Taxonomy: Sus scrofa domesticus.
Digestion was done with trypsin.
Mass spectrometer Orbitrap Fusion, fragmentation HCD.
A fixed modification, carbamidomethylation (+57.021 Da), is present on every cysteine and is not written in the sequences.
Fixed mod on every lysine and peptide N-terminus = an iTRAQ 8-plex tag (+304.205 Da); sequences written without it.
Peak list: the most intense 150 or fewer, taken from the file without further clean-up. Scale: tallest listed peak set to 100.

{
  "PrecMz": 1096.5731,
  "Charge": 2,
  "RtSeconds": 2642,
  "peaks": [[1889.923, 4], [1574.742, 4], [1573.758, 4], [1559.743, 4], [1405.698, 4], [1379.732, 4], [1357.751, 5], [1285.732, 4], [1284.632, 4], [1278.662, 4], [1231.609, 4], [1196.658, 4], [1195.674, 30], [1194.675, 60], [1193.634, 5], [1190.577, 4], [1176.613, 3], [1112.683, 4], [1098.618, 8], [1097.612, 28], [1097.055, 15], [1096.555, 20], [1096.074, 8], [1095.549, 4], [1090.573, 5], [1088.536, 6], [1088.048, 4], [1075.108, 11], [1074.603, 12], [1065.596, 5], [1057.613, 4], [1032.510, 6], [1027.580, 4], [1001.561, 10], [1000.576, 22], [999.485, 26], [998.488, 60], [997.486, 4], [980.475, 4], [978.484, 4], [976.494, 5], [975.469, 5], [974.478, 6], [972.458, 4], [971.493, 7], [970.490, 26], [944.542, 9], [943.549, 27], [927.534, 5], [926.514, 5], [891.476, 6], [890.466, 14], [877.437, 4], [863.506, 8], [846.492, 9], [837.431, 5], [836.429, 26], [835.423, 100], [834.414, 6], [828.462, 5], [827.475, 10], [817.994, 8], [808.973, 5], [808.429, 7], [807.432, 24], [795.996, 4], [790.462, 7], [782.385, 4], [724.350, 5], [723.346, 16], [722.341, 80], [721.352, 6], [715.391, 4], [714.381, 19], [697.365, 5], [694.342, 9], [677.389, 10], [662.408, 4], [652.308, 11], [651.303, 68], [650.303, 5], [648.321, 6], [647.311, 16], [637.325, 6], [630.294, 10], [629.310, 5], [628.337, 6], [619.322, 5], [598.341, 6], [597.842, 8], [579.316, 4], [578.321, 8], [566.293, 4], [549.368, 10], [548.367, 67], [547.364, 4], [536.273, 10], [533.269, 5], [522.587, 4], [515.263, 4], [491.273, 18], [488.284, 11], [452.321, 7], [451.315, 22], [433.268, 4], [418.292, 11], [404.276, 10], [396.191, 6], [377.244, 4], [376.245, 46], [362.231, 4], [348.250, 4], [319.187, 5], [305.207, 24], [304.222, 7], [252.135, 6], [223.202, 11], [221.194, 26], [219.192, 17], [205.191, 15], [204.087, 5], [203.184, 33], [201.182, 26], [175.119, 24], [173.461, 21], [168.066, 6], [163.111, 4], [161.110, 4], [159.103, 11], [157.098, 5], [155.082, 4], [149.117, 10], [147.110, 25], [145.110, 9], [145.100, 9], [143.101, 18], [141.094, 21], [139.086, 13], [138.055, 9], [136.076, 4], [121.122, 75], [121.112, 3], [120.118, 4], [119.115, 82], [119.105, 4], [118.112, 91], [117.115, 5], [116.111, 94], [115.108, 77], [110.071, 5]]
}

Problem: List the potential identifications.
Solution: ACDALYPPGPPSNPK (prob. 0.99)

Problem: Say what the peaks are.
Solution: 451.315 (y_1) | 548.367 (y_2) | 662.408 (y_3) | 846.492 (y_5) | 943.549 (y_6) | 1000.576 (y_7) | 1194.675 (y_9) | 597.842 (y_9^2) | 1357.751 (y_10) | 376.245 (b_1) | 536.273 (b_2) | 651.303 (b_3) | 722.341 (b_4) | 835.423 (b_5) | 998.488 (b_6) | 926.514 (y_6-NH3) | 980.475 (b_6-H2O) | 1231.609 (b_9-H2O) | 348.250 (a_1) | 694.342 (a_4) | 807.432 (a_5) | 970.490 (a_6) | 1088.048 (precursor-NH3^2) | 155.082 (int PG) | 252.135 (int PPG) | 533.269 (int PPGPPS) | 136.076 (immonium Y) | 115.108 (reporter) | 116.111 (reporter) | 117.115 (reporter) | 118.112 (reporter) | 119.105 (reporter) | 119.115 (reporter) | 120.118 (reporter) | 121.112 (reporter) | 121.122 (reporter) | 377.244 (b_1 iso1) | 452.321 (y_1 iso1) | 549.368 (y_2 iso1) | 598.341 (y_9^2 iso1) | 652.308 (b_3 iso1) | 723.346 (b_4 iso1) | 724.350 (b_4 iso2) | 808.429 (a_5 iso1) | 836.429 (b_5 iso1) | 837.431 (b_5 iso2) | 971.493 (a_6 iso1) | 999.485 (b_6 iso1) | 1195.674 (y_9 iso1)

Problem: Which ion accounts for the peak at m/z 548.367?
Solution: The peak at m/z 548.367 is y_2: the last 2 residues (PK), charge 1+.

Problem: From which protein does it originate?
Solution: Titin (A0A480SN35), residues 19771 to 19785 (other genes whose proteins hold it: 19).